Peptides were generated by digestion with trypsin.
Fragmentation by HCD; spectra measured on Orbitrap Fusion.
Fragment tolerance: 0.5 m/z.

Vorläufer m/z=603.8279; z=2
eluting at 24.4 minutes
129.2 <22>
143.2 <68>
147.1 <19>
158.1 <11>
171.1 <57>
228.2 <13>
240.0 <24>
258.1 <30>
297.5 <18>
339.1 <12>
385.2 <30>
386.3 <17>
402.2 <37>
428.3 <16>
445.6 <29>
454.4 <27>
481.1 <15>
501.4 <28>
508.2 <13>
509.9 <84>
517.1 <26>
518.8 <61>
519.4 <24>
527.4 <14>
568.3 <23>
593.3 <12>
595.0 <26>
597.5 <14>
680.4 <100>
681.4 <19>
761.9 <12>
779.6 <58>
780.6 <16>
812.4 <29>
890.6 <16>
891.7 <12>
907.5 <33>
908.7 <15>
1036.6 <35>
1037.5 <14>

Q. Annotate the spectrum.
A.
147.1	y1
402.2	y3
680.4	y5
779.6	y6
907.5	y7
454.4	y7++
1036.6	y8
518.8	y8++
568.3	y9++
171.1	b2
428.3	b4
527.4	b5
129.2	y1-H2O
228.2	y2-H2O
143.2	a2
595.0	prec-H2O++
681.4	y5 13C
780.6	y6 13C
1037.5	y8 13C

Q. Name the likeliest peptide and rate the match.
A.
  AVEQVYDRVK - 99%

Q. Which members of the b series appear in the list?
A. b2, b4 and b5.

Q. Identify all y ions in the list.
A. y1, y3, y5, y6, y7, y8 and y9.

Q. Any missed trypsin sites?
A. Missed cleavage count: 1; located after R8.